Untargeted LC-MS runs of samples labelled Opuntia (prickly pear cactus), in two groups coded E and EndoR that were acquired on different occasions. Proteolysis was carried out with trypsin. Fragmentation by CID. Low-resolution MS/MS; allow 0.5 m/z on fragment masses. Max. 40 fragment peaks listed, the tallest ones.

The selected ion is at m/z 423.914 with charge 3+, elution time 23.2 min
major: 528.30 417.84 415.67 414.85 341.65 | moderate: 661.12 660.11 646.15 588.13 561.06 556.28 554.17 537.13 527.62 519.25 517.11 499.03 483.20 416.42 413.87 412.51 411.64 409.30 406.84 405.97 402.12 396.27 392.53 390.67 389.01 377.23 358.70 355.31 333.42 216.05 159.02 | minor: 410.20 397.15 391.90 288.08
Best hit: SKPQIQAQTLR
Certainty: confident
Lower-ranked matches: none
Intensity explained: 46%
Termini: one end was not made by the enzyme
Explained peaks: 414.85 y7++, 417.84 prec-H2O+++, 341.65 b6++, 528.30 y9++, 588.13 y5, 216.05 b2, 358.70 y6++, 377.23 b7++, 389.01 y3, 517.11 y4, 554.17 b5, 288.08 y2